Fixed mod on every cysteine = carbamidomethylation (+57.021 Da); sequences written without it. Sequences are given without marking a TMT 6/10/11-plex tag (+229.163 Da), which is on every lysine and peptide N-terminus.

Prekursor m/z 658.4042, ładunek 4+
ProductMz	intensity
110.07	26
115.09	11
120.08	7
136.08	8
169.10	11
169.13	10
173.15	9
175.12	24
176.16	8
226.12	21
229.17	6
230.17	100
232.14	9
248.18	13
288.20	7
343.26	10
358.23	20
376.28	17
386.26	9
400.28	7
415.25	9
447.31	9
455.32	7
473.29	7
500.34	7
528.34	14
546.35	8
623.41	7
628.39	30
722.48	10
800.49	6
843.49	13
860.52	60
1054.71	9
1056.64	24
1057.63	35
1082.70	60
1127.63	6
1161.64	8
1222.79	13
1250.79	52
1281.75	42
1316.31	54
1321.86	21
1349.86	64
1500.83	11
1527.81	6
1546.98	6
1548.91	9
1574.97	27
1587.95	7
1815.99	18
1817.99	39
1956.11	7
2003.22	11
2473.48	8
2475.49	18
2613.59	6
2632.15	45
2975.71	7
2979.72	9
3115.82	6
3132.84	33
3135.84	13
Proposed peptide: GLEVPKPAVPQPVPSSKGR
Conf.: 0.98
PTMs: only the fixed ones
Precursor error: -0.4 ppm
Bonds covered: 9 of 18
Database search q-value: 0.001
Protein: Polycomb group RING finger protein 6 (PCGF6, Q9BYE7)
Protein positions: 218-236
Taxon: Homo sapiens
Measured neutral mass: 2629.588 Da
Peak annotations: y1 (175.12), cleaved tag (230.17), y2 (232.14), b2 (400.28), PKPA internal (623.41), b4 (628.39), PKPAV internal (722.48), y6-17 (843.49), y6 (860.52), a6 (1054.71), y8 (1056.64), b6 (1082.70), a8 (1222.79), b8 (1250.79), y10 (1281.75), a9 (1321.86), b9 (1349.86), a11 (1546.98), y13 (1548.91), b11 (1574.97), y15 (2003.22)

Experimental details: The sample was taken from Homo sapiens. Experimental condition: strain: iPSC line with NKX2-1 GFP and SFTPC tdTomato reporters; material: iPSC-derived alveolar epithelial type 2 cells; genotype: doxycycline-inducible KRAS G12D in AAVS1; extract: whole proteome; tmt mix: doxycycline vs vehicle. Digestion of the proteins employed trypsin. The spectra were recorded on Q Exactive HF-X. Fragment m/z values are singly charged equivalents where a charge could be assigned, and as recorded otherwise.